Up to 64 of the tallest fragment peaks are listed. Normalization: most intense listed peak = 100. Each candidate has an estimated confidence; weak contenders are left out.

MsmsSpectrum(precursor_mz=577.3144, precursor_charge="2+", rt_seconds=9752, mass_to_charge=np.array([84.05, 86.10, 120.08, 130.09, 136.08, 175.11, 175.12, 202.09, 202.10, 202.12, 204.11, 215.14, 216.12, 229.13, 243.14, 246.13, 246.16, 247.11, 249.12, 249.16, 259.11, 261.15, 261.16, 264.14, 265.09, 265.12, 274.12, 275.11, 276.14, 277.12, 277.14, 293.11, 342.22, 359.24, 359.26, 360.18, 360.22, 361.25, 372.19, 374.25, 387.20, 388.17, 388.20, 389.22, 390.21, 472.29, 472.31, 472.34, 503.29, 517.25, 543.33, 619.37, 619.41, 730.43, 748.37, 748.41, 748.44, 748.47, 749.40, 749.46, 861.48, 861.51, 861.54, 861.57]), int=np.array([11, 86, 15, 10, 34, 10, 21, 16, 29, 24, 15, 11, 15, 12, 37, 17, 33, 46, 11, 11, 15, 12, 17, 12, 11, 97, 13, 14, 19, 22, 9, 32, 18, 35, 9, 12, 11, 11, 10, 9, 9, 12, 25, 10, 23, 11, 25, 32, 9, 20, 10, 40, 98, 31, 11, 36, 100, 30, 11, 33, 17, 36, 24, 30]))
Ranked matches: {"EYIEFLIAR": "90%"}
Modifications: none; Formula: C55H84N12O15; Calculated mass: 1152.6179 Da; Share of listed intensity explained: 60%; Observed mass: 1152.614 Da
Peak assignments: immonium E-H2O 84.05; immonium L/I 86.10; immonium F 120.08; immonium Y 136.08; y1+ 175.12; internal IE-CO 215.14; y2-NH3+ 229.13; internal IE 243.14; y2+ 246.16; internal EF-CO 249.12; internal EF-H2O 259.11; internal FL 261.16; a2+ 265.12; b2-H2O+ 275.11; internal EF 277.12; b2+ 293.11; y3-NH3+ 342.22; y3+ 359.24; internal IEF-H2O 372.19; internal FLI 374.25; b3-H2O+ 388.20; internal IEF 390.21; y4+ 472.34; internal IEFL 503.29; b4-H2O+ 517.25; y5+ 619.41; y6-H2O+ 730.43; y6+ 748.44; y7+ 861.51

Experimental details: The sample derives from Xenopus laevis. Enzymatic digestion was performed using trypsin.